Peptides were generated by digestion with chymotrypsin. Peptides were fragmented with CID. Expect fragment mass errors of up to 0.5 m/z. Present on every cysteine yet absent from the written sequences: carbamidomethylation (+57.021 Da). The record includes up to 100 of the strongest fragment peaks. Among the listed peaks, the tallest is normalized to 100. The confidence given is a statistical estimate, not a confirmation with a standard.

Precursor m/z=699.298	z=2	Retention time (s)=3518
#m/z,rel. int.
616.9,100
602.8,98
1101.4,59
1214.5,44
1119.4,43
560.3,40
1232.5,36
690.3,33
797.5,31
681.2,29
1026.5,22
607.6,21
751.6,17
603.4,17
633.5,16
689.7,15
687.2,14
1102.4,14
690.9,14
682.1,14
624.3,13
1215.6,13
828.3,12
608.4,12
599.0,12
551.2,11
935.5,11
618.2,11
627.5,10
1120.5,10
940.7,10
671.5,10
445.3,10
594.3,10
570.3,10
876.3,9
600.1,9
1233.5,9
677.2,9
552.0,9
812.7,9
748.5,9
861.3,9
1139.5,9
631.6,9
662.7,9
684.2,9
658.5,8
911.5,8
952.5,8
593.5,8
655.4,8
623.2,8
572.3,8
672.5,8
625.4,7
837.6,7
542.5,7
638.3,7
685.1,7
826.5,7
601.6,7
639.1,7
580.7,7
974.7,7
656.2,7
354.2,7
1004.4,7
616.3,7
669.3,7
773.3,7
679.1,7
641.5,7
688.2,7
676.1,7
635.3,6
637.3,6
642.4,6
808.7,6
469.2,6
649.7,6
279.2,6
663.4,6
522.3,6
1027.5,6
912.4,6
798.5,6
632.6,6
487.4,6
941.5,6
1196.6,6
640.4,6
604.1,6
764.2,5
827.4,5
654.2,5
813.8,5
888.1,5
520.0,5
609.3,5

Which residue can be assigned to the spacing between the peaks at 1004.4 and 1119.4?
The separation is 115.0, consistent with aspartate (D) at residue mass 115.0.

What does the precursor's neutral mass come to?
That works out to 1396.581 Da: (m/z − 1.00728) × 2.

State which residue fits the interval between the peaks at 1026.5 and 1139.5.
The distance between the peaks is 113.0, which fits the residue mass of leucine or isoleucine (L/I), 113.1.

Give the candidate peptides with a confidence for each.
EEIDCNDKDLF (99%)

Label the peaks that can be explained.
y2 279.2; y4 522.3; y5 637.3; y7 911.5; y8 1026.5; y9 1139.5; y9 2+ 570.3; b4 487.4; b7 876.3; b8 1004.4; b9 1119.4; b9 2+ 560.3; b10 1232.5; b10 2+ 616.9; b3-H2O 354.2; b4-H2O 469.2; b9-H2O 1101.4; b10-H2O 1214.5; prec-H2O 2+ 690.3; y7 isotope 912.4; y8 isotope 1027.5; b9 isotope 1120.5; b10-H2O isotope 1215.6; b10 isotope 1233.5

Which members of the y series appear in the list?
y2, y4, y5, y7, y8 and y9.

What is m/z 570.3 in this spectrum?
You are looking at y9 2+ at m/z 570.3, which corresponds to the last 9 residues (IDCNDKDLF), charge 2+.

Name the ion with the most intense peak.
The peak at m/z 616.9 belongs to b10 2+, i.e. the first 10 residues (EEIDCNDKDL), charge 2+.

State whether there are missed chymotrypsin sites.
Missed sites: 1, after L10.